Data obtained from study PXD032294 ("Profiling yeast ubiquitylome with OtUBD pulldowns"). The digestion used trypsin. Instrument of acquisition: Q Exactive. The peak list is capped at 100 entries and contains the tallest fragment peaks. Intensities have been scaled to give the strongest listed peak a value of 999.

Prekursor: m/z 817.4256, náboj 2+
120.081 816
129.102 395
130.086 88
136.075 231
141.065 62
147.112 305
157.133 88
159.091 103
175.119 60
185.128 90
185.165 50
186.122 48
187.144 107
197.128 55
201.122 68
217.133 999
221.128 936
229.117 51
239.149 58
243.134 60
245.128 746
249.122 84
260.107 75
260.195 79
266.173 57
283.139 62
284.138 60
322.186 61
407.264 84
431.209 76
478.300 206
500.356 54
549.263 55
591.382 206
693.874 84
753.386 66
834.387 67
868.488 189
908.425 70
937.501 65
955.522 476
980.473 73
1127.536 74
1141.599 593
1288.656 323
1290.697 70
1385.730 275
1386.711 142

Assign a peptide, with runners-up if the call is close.
TFPFWSNYLAFLK - near certain

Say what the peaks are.
int. FP-CO: 217.133
a(2): 221.128
imm. F: 120.081
int. FP: 245.128
y(9): 1141.599
y(8): 955.522
y(1)-H2O: 129.102
y(10): 1288.656
y(1): 147.112
y(11): 1385.730
imm. Y: 136.075
y(5): 591.382
y(4): 478.300
y(7): 868.488
imm. W: 159.091
int. LA: 185.128
int. LA-CO: 157.133
y(1)-NH3: 130.086
b(2): 249.122
y(3): 407.264
y(2): 260.195
int. PFW: 431.209
y(8)-H2O: 937.501

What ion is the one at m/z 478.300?
m/z 478.300 is identified as y(4), representing the last 4 residues (AFLK), charge 1+.

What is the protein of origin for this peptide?
Exportin-T (LOS1, P33418), residues 388 to 400.

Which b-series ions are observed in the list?
b2.

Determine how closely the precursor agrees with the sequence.
Calc. m/z 817.4243, error +1.6 ppm.